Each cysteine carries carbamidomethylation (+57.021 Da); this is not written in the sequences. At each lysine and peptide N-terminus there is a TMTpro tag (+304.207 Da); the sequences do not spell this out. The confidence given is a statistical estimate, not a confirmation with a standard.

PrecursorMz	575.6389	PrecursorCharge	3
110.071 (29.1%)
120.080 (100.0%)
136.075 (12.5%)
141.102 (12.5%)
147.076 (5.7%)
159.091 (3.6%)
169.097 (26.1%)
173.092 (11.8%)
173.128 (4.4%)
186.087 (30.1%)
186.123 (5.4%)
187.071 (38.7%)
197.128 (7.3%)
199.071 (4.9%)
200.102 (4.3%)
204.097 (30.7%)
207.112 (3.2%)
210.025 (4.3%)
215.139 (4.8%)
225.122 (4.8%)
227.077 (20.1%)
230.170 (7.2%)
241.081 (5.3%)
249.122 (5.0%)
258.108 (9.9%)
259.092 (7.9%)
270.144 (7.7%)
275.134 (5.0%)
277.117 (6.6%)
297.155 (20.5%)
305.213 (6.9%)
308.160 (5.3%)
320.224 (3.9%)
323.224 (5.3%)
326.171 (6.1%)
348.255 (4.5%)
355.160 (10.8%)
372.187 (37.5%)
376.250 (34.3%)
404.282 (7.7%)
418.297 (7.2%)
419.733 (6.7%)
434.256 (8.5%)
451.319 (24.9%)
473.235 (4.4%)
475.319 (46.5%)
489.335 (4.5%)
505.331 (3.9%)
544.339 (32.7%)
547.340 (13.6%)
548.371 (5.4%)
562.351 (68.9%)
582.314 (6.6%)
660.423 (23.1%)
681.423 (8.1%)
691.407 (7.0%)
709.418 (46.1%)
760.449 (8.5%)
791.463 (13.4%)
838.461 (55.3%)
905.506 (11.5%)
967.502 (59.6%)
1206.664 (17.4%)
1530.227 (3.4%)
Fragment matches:
ion	m/z
y2+ +QG	204.097
y3+ +A	275.134
y4+ +P	372.187
y5+ +T	473.235
b1+ +A	376.250
b2+ +V	475.319
b3+ +S	562.351
b4+ +F	709.418
b5+ +E	838.461
b6+ +E	967.502
y2-H2O+	186.087
y2-NH3+	187.071
y3-NH3+	258.108
y4-NH3+	355.160
b3-H2O+	544.339
b4-H2O+	691.407
a1+	348.255
a4+	681.423
int. PA-CO	141.102
int. PA	169.097
int. TA	173.092
int. LT-H2O	197.128
int. AQ	200.102
int. LT	215.139
int. EE-H2O	241.081
int. FE-CO	249.122
int. EE	259.092
int. ATP	270.144
int. FE	277.117
int. PAQ	297.155
immonium F	120.080
tag ion	305.213
Top candidate: AVSFEELTATPAQG (firm)
Molecular formula: C70[13C]7H122N16[15N]2O26
Theoretical neutral mass: 1723.8953 Da
Mass error: -0.3 ppm
Cleavages seen: 10 of 13
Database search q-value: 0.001
Neutral mass: 1723.895 Da
Residues whose order the peaks leave open: L7-A9, Q13-G14

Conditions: Digestion protease: trypsin. Which instrument? Orbitrap Exploris 480. The software merged each recognised isotope cluster into one peak at charge 1.